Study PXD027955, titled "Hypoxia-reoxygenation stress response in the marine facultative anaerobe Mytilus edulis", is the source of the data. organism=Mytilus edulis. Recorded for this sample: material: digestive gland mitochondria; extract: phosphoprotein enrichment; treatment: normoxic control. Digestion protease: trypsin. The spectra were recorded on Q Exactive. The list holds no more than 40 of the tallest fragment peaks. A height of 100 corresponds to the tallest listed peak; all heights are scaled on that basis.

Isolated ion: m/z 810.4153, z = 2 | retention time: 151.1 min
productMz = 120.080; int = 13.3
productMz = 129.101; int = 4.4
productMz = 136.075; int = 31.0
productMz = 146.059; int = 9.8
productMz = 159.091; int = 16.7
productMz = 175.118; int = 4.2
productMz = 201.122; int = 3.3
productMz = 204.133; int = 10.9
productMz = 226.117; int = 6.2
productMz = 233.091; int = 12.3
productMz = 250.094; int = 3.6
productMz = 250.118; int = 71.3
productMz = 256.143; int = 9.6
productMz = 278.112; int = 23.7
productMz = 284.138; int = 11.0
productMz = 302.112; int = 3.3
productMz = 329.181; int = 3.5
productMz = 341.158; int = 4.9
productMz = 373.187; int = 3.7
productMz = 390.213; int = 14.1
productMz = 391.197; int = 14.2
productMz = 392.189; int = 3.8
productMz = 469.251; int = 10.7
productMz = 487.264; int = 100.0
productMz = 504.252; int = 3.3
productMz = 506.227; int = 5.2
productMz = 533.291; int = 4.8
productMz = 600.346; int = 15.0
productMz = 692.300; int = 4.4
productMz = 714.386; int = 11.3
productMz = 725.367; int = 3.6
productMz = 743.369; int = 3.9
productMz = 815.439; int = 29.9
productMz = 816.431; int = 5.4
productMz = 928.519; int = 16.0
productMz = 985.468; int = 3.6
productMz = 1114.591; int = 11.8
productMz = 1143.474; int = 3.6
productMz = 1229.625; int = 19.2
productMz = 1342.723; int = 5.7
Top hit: NYLDWLTNLPWGK (confident, 99%)
Modifications: none
Precursor mass error: +1.0 ppm
Explained intensity: 84%
Backbone bonds with an ion: 10 of 12
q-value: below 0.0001
Precursor neutral mass: 1618.816 Da
Labelled peaks: 129.10 = y1-18, 136.08 = Imm-Y, 159.09 = Imm-W, 204.13 = y2, 250.12 = a2, 256.14 = PW-28 internal, 278.11 = b2, 284.14 = PW internal, 302.11 = DW internal, 329.18 = LTN internal, 341.16 = PWG internal, 373.19 = b3-18, 390.21 = y3, 391.20 = b3, 469.25 = y4-18, 487.26 = y4, 506.23 = b4, 600.35 = y5, 692.30 = b5, 714.39 = y6, 815.44 = y7, 928.52 = y8, 1114.59 = y9, 1229.63 = y10, 1342.72 = y11